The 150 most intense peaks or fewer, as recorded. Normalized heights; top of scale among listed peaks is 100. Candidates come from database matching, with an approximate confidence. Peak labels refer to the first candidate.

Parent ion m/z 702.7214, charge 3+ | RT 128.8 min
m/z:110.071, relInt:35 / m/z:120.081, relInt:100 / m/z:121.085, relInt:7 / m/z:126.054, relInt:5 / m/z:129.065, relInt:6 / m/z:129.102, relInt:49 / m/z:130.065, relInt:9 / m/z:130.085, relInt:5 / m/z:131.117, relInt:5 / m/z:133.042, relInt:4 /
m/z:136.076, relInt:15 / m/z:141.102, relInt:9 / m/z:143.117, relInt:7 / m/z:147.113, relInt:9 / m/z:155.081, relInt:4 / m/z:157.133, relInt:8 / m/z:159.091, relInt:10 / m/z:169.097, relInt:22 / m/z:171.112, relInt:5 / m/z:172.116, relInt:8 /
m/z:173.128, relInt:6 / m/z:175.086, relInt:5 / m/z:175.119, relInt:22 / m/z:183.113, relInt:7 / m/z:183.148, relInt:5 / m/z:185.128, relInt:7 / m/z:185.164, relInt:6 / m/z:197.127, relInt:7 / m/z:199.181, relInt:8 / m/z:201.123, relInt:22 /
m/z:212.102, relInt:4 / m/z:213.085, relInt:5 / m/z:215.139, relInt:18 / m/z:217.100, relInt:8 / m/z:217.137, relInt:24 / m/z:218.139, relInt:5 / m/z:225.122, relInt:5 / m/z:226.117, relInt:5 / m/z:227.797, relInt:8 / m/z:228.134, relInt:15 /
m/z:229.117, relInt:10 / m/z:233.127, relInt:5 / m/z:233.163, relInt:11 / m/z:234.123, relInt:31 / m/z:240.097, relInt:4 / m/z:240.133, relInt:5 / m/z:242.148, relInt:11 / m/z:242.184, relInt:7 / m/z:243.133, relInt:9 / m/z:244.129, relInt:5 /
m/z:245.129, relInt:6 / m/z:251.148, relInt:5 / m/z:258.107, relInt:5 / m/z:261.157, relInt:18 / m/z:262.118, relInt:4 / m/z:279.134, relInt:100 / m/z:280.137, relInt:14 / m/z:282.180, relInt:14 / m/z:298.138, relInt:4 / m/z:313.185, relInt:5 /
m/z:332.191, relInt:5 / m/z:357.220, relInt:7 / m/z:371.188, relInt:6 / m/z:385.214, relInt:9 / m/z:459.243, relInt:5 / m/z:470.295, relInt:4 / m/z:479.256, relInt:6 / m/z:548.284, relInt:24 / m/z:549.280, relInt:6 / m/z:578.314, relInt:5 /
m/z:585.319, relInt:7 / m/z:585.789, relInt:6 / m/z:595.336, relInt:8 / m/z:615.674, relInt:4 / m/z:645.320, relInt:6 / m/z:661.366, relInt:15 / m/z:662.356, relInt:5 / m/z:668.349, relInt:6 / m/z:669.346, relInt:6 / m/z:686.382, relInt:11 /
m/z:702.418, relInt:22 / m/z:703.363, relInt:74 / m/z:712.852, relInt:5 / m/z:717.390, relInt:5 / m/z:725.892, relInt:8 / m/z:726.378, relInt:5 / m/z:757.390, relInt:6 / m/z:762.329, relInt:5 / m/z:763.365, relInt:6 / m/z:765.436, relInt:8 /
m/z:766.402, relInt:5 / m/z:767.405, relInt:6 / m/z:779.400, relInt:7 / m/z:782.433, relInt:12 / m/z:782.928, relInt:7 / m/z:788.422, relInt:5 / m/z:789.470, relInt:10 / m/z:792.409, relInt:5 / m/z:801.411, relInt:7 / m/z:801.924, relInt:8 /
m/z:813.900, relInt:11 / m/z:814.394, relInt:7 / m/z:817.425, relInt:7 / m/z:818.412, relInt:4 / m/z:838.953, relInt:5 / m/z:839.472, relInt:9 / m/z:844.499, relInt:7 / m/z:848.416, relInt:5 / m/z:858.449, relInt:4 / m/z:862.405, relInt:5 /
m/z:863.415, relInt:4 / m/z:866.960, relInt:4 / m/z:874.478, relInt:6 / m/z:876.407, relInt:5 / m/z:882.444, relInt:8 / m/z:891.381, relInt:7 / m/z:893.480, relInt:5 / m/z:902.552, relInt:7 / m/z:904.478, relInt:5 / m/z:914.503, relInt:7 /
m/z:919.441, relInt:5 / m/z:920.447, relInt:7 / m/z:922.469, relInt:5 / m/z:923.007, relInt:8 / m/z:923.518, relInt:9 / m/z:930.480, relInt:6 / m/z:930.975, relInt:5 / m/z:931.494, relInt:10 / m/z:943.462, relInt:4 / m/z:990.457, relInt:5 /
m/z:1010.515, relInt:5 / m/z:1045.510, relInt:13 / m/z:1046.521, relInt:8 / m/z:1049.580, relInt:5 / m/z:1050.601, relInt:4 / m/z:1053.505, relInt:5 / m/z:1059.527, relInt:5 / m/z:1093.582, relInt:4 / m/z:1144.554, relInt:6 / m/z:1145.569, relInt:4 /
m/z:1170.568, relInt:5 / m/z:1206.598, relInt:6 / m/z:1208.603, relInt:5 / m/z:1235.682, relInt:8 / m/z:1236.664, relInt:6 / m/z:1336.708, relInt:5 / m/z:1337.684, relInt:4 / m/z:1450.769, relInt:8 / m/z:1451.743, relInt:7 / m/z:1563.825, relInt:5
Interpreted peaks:
ion	m/z
y1	175.12
y3++	226.12
y4	548.28
y5	661.37
y6	789.47
y7	902.55
y10	1235.68
y11	1336.71
y12	1450.77
y12++	725.89
y13	1563.83
y13++	782.43
y15++	874.48
y16++	923.01
b2	262.12
y16-NH3++	914.50
b16-NH3++	893.48
a2	234.12
internal-PAL	282.18
Imm-F	120.08
Imm-F 13C	121.09
y13++ 13C	782.93
Proposed peptide: NFPALLNTGEFLKLPFER
Assignment confidence: good
Matched intensity: 22% | Bond coverage: 12 of 17 | Organism: Mus musculus | Observed mass: 2105.142 Da | Stretches of unproven order: N1-F2, A4-L5, G9-F11, F16-E17

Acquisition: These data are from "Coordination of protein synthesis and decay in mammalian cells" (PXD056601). The biological material was derived from Mus musculus. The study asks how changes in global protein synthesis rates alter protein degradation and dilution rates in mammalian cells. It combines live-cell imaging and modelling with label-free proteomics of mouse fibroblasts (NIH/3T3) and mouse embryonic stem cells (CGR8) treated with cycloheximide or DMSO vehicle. Proteolysis: trypsin. Fragmentation: HCD; instrument: Orbitrap Exploris 480.